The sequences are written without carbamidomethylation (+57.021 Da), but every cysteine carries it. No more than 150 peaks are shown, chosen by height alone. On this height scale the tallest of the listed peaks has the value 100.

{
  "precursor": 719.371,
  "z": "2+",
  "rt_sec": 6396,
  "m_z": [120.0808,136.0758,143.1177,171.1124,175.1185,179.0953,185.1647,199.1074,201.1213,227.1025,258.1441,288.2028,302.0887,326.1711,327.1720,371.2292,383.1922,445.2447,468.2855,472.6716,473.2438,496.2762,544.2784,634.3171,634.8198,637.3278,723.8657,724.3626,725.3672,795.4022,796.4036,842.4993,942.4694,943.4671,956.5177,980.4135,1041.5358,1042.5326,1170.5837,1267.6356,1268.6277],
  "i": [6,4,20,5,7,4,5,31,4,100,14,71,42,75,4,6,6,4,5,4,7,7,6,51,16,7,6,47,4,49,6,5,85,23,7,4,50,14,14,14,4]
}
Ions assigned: 175.1185 y1, 288.2028 y2, 637.3278 y5, 724.3626 y6, 795.4022 y7, 942.4694 y8, 1041.5358 y9, 1170.5837 y10, 1267.6356 y11, 634.3171 y11²⁺, 171.1124 b2, 496.2762 b5, 143.1177 a2, 199.1074 internal PE-CO, 227.1025 internal PE, 326.1711 internal PEV, 544.2784 internal PEVFA, 120.0808 imm(F), 327.1720 internal PEV isotope, 634.8198 y11²⁺ isotope, 725.3672 y6 isotope, 796.4036 y7 isotope, 943.4671 y8 isotope, 1042.5326 y9 isotope
Proposed peptide: GIPEVFASSFDLR
P(correct): 0.99
Formula: C66H100N16O20; Theoretical neutral mass: 1436.7300 Da; Matched intensity: 85%; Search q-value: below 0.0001; Stretches of unproven order: G1-I2, S9-D11

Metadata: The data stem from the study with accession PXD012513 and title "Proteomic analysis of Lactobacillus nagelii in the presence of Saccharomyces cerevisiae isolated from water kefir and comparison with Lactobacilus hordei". Experimental condition: organism: Liquorilactobacillus hordei; strain: TMW 1.1822; material: whole culture cells; treatment: none (single culture); time: 10 hour; medium: water kefir medium. Protease for the digest: trypsin. Run on Q Exactive HF, fragmented with HCD.